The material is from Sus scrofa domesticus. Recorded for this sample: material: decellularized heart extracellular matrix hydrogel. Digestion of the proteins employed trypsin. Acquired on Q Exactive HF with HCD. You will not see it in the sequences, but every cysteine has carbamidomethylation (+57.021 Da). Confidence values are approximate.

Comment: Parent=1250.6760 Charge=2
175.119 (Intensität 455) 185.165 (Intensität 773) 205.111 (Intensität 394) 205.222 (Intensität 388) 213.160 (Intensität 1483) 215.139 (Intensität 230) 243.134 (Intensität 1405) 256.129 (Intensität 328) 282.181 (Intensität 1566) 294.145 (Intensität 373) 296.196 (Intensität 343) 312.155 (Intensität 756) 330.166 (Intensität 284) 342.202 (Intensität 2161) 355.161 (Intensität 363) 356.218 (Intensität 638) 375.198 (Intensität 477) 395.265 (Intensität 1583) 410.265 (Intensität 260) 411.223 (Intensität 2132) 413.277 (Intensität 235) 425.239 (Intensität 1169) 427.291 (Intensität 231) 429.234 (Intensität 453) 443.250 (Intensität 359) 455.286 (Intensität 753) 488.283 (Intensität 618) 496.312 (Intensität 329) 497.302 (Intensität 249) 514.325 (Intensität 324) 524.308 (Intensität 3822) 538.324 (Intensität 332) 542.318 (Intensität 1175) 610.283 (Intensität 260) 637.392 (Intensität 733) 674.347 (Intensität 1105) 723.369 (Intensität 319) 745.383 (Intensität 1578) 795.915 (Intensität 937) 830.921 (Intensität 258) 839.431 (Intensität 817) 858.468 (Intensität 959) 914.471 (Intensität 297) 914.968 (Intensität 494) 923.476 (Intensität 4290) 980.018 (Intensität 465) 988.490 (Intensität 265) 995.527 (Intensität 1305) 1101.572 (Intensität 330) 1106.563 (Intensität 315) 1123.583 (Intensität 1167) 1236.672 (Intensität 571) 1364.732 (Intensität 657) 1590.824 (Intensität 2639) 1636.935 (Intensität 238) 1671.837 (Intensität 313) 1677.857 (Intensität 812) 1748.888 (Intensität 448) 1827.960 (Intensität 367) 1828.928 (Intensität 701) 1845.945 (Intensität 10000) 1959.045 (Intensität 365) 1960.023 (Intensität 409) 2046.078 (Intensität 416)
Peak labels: 175.119 -> y1 | 185.165 -> a2 | 213.160 -> b2 | 215.139 -> internal LE-CO | 243.134 -> internal LE | 256.129 -> internal PAS | 282.181 -> internal IPA | 312.155 -> internal ELS-H2O | 330.166 -> internal ELS | 342.202 -> b3 | 355.161 -> internal PEQ | 356.218 -> internal LEL | 375.198 -> y3 | 427.291 -> a4 | 443.250 -> internal LELS | 455.286 -> b4 | 488.283 -> y4 | 514.325 -> a5 | 524.308 -> b5-H2O | 542.318 -> b5 | 610.283 -> internal PASPEQ | 637.392 -> b6-H2O | 674.347 -> y6 | 745.383 -> y7 | 795.915 -> y14 2+ | 830.921 -> y15-NH3 2+ | 839.431 -> y15 2+ | 858.468 -> y8 | 914.471 -> y17-H2O 2+ | 914.968 -> y17-NH3 2+ | 923.476 -> y17 2+ | 980.018 -> y18 2+ | 995.527 -> y9 | 1106.563 -> y10-NH3 | 1123.583 -> y10 | 1236.672 -> y11 | 1364.732 -> y12 | 1590.824 -> y14 | 1677.857 -> y15 | 1748.888 -> y16 | 1828.928 -> y17-NH3 | 1845.945 -> y17 | 1959.045 -> y18 | 2046.078 -> y19
Best match: VLELSIPASPEQIQHLAGEIAER
Confidence: 99%
PTMs: none
Chemical formula: C110H182N30O36
Theoretical neutral mass: 2499.3333 Da
Error: +1.7 ppm
Observed mass: 2499.337 Da
Order not fixed by the main ion series: V1-L2, P10-E11, G18-E19, A21-E22